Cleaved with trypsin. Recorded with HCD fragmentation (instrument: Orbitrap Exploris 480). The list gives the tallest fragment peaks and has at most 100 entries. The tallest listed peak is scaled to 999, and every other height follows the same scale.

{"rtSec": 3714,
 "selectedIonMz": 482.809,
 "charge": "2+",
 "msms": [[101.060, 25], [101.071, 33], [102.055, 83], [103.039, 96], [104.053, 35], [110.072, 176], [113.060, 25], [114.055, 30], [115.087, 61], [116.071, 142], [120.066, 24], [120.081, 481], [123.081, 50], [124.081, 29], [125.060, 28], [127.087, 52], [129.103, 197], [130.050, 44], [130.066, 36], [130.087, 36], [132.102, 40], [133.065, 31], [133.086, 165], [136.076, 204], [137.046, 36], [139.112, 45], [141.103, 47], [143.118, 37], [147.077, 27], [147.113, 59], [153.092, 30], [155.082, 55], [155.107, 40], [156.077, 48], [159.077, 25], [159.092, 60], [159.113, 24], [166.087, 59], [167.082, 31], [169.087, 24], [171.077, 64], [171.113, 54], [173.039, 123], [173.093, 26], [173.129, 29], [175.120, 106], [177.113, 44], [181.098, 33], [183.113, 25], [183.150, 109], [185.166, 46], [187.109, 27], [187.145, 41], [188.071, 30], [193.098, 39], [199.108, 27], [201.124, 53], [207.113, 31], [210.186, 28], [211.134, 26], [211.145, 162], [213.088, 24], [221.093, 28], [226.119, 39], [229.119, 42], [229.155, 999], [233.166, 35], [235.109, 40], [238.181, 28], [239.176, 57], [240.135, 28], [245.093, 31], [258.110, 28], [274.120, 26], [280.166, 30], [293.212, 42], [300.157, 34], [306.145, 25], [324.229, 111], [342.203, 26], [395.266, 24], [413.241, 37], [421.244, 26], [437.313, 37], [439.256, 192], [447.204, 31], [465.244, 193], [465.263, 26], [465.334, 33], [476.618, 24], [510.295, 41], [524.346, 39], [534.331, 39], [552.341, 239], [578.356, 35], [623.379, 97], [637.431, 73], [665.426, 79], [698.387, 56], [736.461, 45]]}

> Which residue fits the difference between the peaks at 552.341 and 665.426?
The residue matching the gap of 113.085 is leucine or isoleucine (L/I), residue mass 113.084.

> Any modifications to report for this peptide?
The answer is no.

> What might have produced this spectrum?
LPILDIAPL (prob. 99%)

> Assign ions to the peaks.
132.102,y1
183.150,a2
211.145,b2
229.155,y2
300.157,internal DIA
324.229,b3
342.203,internal ILD
395.266,y4-H2O
413.241,internal LDIA
437.313,b4
439.256,internal PILD
510.295,y5-H2O
524.346,a5
534.331,b5-H2O
552.341,b5
623.379,y6-H2O
637.431,a6
665.426,b6
736.461,b7